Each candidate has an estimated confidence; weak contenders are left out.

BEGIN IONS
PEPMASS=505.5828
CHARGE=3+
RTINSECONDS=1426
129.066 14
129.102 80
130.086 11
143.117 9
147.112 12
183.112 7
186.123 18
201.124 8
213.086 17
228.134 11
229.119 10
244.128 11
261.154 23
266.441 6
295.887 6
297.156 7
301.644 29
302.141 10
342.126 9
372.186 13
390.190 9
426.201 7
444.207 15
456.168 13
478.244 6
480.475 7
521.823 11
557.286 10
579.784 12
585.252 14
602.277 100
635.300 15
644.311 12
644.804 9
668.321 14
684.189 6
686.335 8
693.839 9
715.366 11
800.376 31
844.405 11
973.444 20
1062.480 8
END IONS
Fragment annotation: y_1 at 147.112 | y_2 at 261.154 | y_5 at 602.277 | y_5++ at 301.644 | y_6 at 715.366 | y_7 at 844.405 | y_8 at 973.444 | y_10++ at 579.784 | y_11++ at 644.311 | y_12++ at 693.839 | b_2 at 129.066 | b_3 at 228.134 | b_8 at 800.376 | y_1-H2O at 129.102 | y_1-NH3 at 130.086 | y_2-NH3 at 244.128 | y_3-H2O at 372.186 | y_5-NH3 at 585.252 | y_11-H2O++ at 635.300 | int GK at 186.123 | int VE-CO at 201.124 | int PD at 213.086 | int VE at 229.119 | int PDE at 342.126 | int EGKE at 444.207
Best match: GAVEGKEELPDENK 0.99
Calculated mass: 1513.7260 Da | Precursor error: +0.4 ppm | Intensity explained: 77% | Bond coverage: 9 of 13 | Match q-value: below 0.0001 | Protein: Caveolae-associated protein 2 (CAVIN2, O95810) | Protein positions: 178-191 | Protein's organism: Homo sapiens | Peptide ends: one end was not made by the enzyme

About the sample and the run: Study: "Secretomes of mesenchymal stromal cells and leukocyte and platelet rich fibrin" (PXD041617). Species sampled: Homo sapiens. The sample: material: L-PRF conditioned medium; extract: conditioned medium, 3 kDa ultrafiltration. Protease used: trypsin. Data were collected with HCD fragmentation on LTQ Orbitrap Elite.